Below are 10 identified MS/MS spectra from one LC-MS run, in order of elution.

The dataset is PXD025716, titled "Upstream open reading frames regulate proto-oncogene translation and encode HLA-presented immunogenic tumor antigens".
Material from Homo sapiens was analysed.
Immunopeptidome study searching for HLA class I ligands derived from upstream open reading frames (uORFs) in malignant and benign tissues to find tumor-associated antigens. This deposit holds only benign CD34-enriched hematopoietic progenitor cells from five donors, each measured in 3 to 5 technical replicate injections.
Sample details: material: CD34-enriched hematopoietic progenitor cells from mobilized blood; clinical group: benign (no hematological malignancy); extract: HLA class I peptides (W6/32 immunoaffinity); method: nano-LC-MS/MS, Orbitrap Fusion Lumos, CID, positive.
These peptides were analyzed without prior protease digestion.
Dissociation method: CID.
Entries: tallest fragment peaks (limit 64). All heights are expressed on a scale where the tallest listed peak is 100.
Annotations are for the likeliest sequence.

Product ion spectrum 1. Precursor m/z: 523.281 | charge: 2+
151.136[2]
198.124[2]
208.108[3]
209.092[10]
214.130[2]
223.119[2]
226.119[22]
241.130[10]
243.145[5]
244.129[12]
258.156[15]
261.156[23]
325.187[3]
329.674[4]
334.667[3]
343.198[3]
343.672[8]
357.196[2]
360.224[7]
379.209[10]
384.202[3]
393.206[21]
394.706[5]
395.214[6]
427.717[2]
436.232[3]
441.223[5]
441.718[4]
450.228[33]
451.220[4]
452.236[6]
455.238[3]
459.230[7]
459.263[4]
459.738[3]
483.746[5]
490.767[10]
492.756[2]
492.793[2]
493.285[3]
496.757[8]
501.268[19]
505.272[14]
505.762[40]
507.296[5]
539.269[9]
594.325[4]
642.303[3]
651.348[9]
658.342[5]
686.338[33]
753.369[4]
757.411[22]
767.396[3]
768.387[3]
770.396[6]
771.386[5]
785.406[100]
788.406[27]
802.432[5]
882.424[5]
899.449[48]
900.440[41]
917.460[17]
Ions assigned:
| m/z | ion |
|---|---|
| 241.130 | b2-NH3+ |
| 243.145 | y2-H2O+ |
| 244.129 | y2-NH3+ |
| 258.156 | b2+ |
| 261.156 | y2+ |
| 334.667 | b6-H2O++ |
| 343.198 | y3-NH3+ |
| 343.672 | b6++ |
| 360.224 | y3+ |
| 384.202 | b7-H2O++ |
| 393.206 | b7++ |
| 394.706 | y7++ |
| 395.214 | b3+ |
| 441.223 | b8-H2O++ |
| 441.718 | b8-NH3++ |
| 450.228 | b8++ |
| 452.236 | b4+ |
| 507.296 | y4+ |
| 539.269 | b5+ |
| 594.325 | y5+ |
| 651.348 | y6+ |
| 658.342 | a6+ |
| 686.338 | b6+ |
| 757.411 | a7+ |
| 767.396 | b7-H2O+ |
| 770.396 | y7-H2O+ |
| 771.386 | y7-NH3+ |
| 785.406 | b7+ |
| 788.406 | y7+ |
| 882.424 | b8-NH3+ |
| 899.449 | b8+ |
Ranked matches:
#1 TRHGSFVNK	99%

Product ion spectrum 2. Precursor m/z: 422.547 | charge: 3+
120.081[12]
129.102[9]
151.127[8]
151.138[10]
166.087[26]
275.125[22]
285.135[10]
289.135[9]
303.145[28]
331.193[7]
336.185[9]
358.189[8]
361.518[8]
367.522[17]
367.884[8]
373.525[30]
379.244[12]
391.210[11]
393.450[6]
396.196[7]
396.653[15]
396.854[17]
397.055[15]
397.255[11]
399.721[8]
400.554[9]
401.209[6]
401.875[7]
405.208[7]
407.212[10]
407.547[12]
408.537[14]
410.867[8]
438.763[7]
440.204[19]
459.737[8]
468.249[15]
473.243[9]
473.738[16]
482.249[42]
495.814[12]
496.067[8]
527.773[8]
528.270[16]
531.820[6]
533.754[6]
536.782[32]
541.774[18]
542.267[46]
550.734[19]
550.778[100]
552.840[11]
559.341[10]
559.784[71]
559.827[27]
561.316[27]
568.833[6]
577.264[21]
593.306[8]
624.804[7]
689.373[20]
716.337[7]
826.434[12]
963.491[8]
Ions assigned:
| m/z | ion |
|---|---|
| 120.081 | imm F |
| 166.087 | y1+ |
| 275.125 | internal-HH |
| 285.135 | y2-H2O+ |
| 289.135 | y4++ |
| 303.145 | y2+ |
| 336.185 | b5-H2O++ |
| 405.208 | b6-NH3++ |
| 440.204 | y3+ |
| 473.243 | b7-H2O++ |
| 473.738 | b7-NH3++ |
| 482.249 | b7++ |
| 541.774 | b8-H2O++ |
| 542.267 | b8-NH3++ |
| 550.778 | b8++ |
| 561.316 | b4+ |
| 577.264 | y4+ |
| 689.373 | b5+ |
| 826.434 | b6+ |
| 963.491 | b7+ |
Ranked matches:
#1 QRYLQHHHF	99%

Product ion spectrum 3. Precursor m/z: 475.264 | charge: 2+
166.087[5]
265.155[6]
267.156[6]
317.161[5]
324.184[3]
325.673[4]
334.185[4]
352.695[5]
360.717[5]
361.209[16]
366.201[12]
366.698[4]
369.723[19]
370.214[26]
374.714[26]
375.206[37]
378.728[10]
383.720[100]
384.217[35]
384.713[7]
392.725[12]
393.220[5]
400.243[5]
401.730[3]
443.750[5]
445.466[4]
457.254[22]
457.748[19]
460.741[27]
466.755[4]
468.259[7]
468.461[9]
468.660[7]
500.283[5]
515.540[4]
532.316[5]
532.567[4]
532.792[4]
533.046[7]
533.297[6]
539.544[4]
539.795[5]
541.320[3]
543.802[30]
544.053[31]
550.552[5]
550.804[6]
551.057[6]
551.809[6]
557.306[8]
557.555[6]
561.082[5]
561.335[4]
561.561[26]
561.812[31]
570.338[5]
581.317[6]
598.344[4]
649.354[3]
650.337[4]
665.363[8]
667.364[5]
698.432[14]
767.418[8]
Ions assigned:
| m/z | ion |
|---|---|
| 166.087 | y1+ |
| 265.155 | y2+ |
| 267.156 | b2-H2O+ |
| 334.185 | b7-H2O++ |
| 383.720 | b8-H2O++ |
| 392.725 | b8++ |
| 466.755 | prec-NH3++ |
| 541.320 | b5+ |
| 581.317 | b6-NH3+ |
| 598.344 | b6+ |
| 665.363 | y7+ |
| 667.364 | b7-H2O+ |
| 767.418 | b8-NH3+ |
Ranked matches:
#1 QRKGAGSVF	99%

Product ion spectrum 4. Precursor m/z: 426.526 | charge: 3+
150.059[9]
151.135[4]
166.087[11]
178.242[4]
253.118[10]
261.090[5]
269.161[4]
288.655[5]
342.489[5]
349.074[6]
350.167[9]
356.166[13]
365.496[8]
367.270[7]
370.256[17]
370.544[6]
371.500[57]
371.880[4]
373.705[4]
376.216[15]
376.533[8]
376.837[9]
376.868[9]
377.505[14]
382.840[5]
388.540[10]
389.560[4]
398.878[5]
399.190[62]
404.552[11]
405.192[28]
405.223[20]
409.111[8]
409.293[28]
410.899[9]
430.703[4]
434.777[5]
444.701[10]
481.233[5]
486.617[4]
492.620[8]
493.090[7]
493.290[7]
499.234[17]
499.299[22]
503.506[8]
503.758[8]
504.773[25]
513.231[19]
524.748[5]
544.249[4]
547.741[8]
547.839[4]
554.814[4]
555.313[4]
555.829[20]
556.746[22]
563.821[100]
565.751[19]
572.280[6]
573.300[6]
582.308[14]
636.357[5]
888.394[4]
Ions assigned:
| m/z | ion |
|---|---|
| 166.087 | y1+ |
| 253.118 | y2+ |
| 405.192 | prec-CH4SO+++ |
| 444.701 | b6++ |
| 513.231 | b7++ |
| 547.741 | b8-H2O++ |
| 556.746 | b8++ |
| 888.394 | b6+ |
Ranked matches:
#1 HRFYM[Oxidation]HHSF	90%

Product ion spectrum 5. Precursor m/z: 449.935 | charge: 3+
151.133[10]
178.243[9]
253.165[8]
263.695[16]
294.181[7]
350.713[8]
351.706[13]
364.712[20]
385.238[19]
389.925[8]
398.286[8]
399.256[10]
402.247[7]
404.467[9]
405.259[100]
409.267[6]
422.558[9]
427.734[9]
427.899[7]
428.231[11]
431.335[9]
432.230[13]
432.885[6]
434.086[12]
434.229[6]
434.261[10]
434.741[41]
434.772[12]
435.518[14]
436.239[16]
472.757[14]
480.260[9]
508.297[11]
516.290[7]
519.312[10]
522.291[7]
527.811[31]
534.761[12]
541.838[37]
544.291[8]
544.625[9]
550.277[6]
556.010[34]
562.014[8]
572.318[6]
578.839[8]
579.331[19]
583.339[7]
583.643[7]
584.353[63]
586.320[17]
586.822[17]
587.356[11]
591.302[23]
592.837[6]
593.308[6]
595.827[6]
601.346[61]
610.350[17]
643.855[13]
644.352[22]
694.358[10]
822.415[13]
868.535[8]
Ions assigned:
| m/z | ion |
|---|---|
| 253.165 | b2-NH3+ |
| 263.695 | b4++ |
| 294.181 | y2+ |
| 385.238 | b7++ |
| 398.286 | b3+ |
| 434.772 | b8++ |
| 480.260 | y3+ |
| 527.811 | b9++ |
| 579.331 | y4+ |
| 592.837 | b10-NH3++ |
| 601.346 | b10++ |
| 694.358 | y5+ |
| 822.415 | y7+ |
| 868.535 | b8+ |
Ranked matches:
#1 IRKKGADVWFK	99%

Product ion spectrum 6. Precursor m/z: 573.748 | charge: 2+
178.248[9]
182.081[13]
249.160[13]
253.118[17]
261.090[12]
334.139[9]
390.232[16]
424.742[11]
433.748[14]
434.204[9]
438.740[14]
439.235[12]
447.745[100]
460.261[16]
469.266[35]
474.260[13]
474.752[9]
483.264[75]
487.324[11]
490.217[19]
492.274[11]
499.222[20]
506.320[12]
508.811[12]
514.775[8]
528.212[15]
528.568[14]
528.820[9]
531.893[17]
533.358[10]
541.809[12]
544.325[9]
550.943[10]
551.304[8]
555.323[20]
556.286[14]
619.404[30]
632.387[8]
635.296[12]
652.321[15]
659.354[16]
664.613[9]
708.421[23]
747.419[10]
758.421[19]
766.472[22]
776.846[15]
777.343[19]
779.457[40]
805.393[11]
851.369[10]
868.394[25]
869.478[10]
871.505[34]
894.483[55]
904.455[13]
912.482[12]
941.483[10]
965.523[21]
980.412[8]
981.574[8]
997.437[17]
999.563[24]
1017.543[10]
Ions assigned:
| m/z | ion |
|---|---|
| 261.090 | y2-H2O+ |
| 490.217 | b8-H2O++ |
| 499.222 | b8++ |
| 635.296 | b5-NH3+ |
| 652.321 | b5+ |
| 851.369 | b7-NH3+ |
| 868.394 | b7+ |
| 980.412 | b8-NH3+ |
| 997.437 | b8+ |
Ranked matches:
#1 QRGYFSEEM	90%
Probably co-isolated: YRLPEVIQK (2+), giving y4+ 487.324, b5+ 659.354, b6+ 758.421, b7+ 871.505, b8+ 999.563

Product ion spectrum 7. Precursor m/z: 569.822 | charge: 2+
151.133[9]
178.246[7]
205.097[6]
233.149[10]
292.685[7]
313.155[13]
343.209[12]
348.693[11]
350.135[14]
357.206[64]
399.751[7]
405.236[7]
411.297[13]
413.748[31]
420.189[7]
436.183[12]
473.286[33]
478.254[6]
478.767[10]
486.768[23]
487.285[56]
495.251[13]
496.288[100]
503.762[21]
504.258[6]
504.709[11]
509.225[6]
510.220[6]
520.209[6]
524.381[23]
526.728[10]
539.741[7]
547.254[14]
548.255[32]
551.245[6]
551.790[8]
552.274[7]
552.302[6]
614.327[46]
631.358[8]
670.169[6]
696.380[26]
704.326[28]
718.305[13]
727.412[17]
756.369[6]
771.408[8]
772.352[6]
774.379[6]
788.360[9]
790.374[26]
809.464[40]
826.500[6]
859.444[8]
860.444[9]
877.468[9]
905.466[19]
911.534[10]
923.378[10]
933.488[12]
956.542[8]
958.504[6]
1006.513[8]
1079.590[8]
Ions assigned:
| m/z | ion |
|---|---|
| 292.685 | b5++ |
| 313.155 | y2+ |
| 348.693 | b6-NH3++ |
| 357.206 | b6++ |
| 405.236 | b7-NH3++ |
| 413.748 | b7++ |
| 478.767 | b8-NH3++ |
| 487.285 | b8++ |
| 696.380 | b6-NH3+ |
| 809.464 | b7-NH3+ |
Ranked matches:
#1 RRSALELFF	98%

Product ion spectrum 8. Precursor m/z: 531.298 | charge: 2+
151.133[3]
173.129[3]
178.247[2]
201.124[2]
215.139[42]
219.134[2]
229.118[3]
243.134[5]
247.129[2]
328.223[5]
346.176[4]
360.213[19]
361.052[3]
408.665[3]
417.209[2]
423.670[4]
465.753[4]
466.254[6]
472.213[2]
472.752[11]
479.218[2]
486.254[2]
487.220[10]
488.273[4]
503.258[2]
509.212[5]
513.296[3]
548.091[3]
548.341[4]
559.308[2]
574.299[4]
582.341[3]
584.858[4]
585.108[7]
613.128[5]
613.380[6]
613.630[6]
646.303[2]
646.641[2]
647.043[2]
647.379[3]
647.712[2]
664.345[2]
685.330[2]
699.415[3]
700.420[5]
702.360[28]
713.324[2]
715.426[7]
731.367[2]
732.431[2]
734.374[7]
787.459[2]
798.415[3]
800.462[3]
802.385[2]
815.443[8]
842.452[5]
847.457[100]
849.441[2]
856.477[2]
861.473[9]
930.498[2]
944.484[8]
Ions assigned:
| m/z | ion |
|---|---|
| 173.129 | a2+ |
| 201.124 | b2+ |
| 215.139 | y2+ |
| 243.134 | internal-LE |
| 328.223 | y3+ |
| 732.431 | y6+ |
| 734.374 | b6+ |
| 847.457 | b7+ |
| 861.473 | y7+ |
Ranked matches:
#1 SLEKFEIPV	99%
Probably co-isolated: FLNQAQIEV (2+), giving y2+ 247.129, y3+ 360.213, y4+ 488.273, b4+ 503.258, y5+ 559.308, b5+ 574.299, b6+ 702.360, b7+ 815.443, b8+ 944.484

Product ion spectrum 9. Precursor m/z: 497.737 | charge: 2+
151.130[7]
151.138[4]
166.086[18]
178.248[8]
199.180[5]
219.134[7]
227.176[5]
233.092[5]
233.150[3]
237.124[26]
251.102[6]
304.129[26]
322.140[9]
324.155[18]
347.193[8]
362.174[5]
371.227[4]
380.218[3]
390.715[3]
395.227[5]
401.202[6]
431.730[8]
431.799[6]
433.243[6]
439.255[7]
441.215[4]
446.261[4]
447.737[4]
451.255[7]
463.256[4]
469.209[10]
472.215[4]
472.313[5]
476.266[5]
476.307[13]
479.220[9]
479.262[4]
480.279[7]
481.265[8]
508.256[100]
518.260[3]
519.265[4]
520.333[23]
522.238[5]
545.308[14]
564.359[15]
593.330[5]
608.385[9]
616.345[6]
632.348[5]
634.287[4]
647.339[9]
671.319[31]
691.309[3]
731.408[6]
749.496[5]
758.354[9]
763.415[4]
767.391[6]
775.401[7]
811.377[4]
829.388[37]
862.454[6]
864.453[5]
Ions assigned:
| m/z | ion |
|---|---|
| 166.086 | y1+ |
| 233.092 | internal-YS-H2O |
| 237.124 | y2+ |
| 251.102 | internal-YS |
| 304.129 | internal-YSA-H2O |
| 322.140 | internal-YSA |
| 324.155 | y3+ |
| 469.209 | y4-H2O+ |
| 508.256 | b5+ |
| 634.287 | y5+ |
| 671.319 | b6+ |
| 691.309 | y6+ |
| 758.354 | b7+ |
| 811.377 | b8-H2O+ |
| 829.388 | b8+ |
Ranked matches:
#1 FGVGFYSAF	99%

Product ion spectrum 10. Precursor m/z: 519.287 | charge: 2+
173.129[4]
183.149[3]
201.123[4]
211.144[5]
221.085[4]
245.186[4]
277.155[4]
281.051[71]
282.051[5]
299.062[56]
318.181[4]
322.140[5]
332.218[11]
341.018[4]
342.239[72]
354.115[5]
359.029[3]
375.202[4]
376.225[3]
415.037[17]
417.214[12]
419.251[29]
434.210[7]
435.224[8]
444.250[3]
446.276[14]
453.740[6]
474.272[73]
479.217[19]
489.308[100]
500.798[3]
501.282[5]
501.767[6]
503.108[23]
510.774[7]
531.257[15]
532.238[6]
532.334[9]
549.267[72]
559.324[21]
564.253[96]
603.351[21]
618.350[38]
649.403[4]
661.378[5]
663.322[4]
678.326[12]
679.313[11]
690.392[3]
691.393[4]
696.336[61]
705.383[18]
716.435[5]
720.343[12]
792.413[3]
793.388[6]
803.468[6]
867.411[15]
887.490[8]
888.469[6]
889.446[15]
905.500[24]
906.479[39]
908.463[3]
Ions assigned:
| m/z | ion |
|---|---|
| 173.129 | internal-SL-CO |
| 183.149 | internal-PL-CO |
| 201.123 | internal-SL |
| 211.144 | internal-PL |
| 245.186 | y2+ |
| 322.140 | b3+ |
| 342.239 | y3+ |
| 375.202 | internal-LNF |
| 417.214 | b4-H2O+ |
| 435.224 | b4+ |
| 489.308 | y4+ |
| 510.774 | prec-NH3++ |
| 531.257 | b5-H2O+ |
| 532.238 | b5-NH3+ |
| 549.267 | b5+ |
| 603.351 | y5+ |
| 678.326 | b6-H2O+ |
| 679.313 | b6-NH3+ |
| 696.336 | b6+ |
| 716.435 | y6+ |
| 793.388 | b7+ |
| 803.468 | y7+ |
| 888.469 | b8-H2O+ |
| 889.446 | b8-NH3+ |
| 906.479 | b8+ |
Ranked matches:
#1 AYSLNFPLL	99%